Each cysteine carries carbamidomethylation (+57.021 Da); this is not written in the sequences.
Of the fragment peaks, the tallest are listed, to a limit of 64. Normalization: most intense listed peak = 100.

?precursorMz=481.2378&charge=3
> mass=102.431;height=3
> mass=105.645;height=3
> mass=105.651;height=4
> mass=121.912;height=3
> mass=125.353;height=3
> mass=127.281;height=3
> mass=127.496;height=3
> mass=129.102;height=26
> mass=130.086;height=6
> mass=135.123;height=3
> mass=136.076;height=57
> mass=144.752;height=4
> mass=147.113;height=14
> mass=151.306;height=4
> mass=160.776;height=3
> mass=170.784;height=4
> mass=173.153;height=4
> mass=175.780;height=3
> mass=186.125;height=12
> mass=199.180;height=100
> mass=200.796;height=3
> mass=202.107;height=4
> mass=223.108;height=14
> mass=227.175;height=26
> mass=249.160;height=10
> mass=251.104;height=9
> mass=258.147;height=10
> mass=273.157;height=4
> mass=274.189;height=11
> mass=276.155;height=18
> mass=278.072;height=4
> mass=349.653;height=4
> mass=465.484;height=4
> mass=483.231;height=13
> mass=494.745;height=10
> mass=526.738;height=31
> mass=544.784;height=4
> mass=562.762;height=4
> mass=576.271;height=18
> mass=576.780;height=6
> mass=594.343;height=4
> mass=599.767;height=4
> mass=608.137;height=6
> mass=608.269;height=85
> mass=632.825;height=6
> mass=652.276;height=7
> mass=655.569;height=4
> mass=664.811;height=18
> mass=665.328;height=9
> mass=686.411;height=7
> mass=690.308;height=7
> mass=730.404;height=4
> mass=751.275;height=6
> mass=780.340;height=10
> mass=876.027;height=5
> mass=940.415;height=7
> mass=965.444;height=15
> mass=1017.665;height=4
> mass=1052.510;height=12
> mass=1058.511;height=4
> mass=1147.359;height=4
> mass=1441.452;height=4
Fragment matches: 147.113 y1 +K | 276.155 y2 +E | 965.444 y8 | 526.738 y9^2+ +S | 608.269 y10^2+ +Y | 664.811 y11^2+ +I | 227.175 b2 +LI | 129.102 y1-H2O | 130.086 y1-NH3 | 258.147 y2-H2O | 576.271 y10-CH4SO^2+ | 199.180 a2 | 186.125 GK internal | 223.108 YS-CO internal | 251.104 YS internal | 273.157 SGK internal | 136.076 imm Y
Candidate: LIYSGKQM[Oxidation]NDEK (firm, 99%)
Modified residues: oxidation on M8; Mass error: -0.2 ppm; Matched intensity: 66%; From protein: Ubiquitin-like protein NEDD8 (NEDD8, Q15843); Position in protein: 43-54

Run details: organism=Homo sapiens. Peptides were produced with trypsin as the protease. The fragmentation method was HCD.